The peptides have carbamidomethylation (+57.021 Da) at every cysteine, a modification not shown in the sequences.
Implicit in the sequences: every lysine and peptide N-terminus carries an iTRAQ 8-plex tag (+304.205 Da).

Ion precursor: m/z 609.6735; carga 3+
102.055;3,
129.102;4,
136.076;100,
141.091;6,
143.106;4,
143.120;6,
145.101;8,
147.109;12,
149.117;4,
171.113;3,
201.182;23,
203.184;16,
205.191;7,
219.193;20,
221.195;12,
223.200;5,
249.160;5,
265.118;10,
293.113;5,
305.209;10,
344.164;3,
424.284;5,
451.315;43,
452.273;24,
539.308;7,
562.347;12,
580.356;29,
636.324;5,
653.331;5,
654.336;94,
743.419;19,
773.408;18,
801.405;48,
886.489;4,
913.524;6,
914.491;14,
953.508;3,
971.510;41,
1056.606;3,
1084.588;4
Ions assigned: 451.315 y1, 580.356 y2, 743.419 y3, 913.524 y5, 452.273 b1, 539.308 b2, 654.336 b3, 801.405 b4, 914.491 b5, 971.510 b6, 1084.588 b7, 562.347 y2-H2O, 636.324 b3-H2O, 953.508 b6-H2O, 424.284 a1, 773.408 a4, 886.489 a5, 171.113 int LG, 265.118 int YE-CO, 293.113 int YE, 102.055 imm. E, 136.076 imm. Y, 305.209 whole tag
Peptide candidates:
  FSDFLGLYEK	99%
Modified residues: only the fixed ones
Formula: C73[13C]14H131N17[15N]2O23
Bonds covered: 9 of 9
Observed mass: 1825.999 Da
Order not shown by the fragments: none

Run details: Organism of origin: Capra hircus. Recorded for this sample: strain: Anhui white goat; material: ovary; itraq mix: prepubertal and pubertal ovaries. Proteins were digested with trypsin. Mass spectrometer: Q Exactive HF.